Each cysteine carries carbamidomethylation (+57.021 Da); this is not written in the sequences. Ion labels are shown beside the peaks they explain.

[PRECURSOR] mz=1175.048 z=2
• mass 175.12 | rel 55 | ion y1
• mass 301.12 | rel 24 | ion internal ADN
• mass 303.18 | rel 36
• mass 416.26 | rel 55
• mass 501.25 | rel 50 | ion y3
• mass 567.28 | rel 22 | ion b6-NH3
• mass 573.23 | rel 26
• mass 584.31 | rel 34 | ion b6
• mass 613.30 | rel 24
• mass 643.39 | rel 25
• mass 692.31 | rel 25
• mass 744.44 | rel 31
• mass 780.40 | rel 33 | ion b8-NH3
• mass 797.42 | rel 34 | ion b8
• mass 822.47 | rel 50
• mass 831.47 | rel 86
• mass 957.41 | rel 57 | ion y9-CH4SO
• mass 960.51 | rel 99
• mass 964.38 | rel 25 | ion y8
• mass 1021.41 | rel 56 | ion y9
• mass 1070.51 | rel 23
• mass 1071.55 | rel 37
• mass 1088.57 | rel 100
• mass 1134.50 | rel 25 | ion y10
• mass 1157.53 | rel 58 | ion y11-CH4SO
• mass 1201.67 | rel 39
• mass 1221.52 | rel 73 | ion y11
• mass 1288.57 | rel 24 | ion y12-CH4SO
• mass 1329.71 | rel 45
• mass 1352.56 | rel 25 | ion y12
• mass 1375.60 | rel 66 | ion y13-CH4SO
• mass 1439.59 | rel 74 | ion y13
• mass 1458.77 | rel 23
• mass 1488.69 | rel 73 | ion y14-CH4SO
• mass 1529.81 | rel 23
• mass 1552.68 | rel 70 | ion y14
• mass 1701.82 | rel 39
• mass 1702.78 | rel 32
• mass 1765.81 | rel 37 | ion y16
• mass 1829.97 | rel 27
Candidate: AIADNVNVLSMSLGGGM[+15.9949]SDYYR - highly likely
Modifications: oxidation on M17
Explained intensity: 52%
Backbone bonds with an ion: 10 of 21
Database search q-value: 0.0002
Residues whose order the peaks leave open: A1-V6, N7-V8, G15-D19

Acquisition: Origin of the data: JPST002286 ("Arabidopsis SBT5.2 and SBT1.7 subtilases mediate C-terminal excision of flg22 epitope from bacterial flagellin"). The study sought Arabidopsis apoplastic proteases that cleave bacterial flagellin at the C-terminus of the flg22 epitope. Proteins secreted into submerged culture medium were separated by native two-dimensional electrophoresis, active gel pieces were found with a fluorescence-quenching substrate and identified by in-gel digestion proteomics. Flagellin digests made with medium from wild-type and subtilase mutant plants were compared, and the leaf apoplast proteome was compared with the submerged culture medium proteome. Recorded for this sample: organism: Arabidopsis thaliana; strain: Columbia; material: submerged culture medium; genotype: wild type; medium: B5 liquid medium with 1% sucrose; extract: Lys-C/trypsin digest. Cleaved with trypsin. Peptides were fragmented with HCD and the spectra were recorded on Q Exactive.